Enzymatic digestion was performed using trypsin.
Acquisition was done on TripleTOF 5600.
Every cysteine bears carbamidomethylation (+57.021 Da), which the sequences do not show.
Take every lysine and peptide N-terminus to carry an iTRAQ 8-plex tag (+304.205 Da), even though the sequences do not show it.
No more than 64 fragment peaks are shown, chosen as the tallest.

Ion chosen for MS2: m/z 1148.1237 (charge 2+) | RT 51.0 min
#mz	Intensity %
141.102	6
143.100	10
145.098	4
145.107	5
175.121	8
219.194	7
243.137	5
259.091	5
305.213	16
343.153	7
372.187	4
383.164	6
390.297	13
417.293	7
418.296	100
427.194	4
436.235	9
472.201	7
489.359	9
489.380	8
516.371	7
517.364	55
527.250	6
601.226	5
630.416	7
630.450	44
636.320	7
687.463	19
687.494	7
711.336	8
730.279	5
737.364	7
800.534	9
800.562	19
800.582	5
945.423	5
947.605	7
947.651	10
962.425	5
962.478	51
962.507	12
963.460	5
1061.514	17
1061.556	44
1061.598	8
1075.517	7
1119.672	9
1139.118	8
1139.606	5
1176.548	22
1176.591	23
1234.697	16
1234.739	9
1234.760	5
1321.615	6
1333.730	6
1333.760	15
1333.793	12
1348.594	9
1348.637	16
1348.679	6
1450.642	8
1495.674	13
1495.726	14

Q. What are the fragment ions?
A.
175.121,y1
305.213,tag ion
390.297,a1
418.296,b1
436.235,y3
517.364,b2
630.450,b3
636.320,y5
687.463,b4
737.364,y6
800.562,b5
947.605,b6
962.478,y8
1061.556,y9
1119.672,b8
1139.118,parent-H2O++
1139.606,parent-NH3++
1176.548,y10
1234.697,b9
1333.760,b10
1348.594,y12
1495.674,y13

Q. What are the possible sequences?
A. IVIGLFGDDVPQTAENFR (firm, 99%)

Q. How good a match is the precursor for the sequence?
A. The calculated m/z comes out at 1148.1180, for an error of +5.0 ppm.

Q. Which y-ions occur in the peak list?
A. y1, y3, y5, y6, y8, y9, y10, y12 and y13.

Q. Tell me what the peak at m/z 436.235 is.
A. The peak at m/z 436.235 is the ion y3, which here means the last 3 residues (NFR), charge 1+.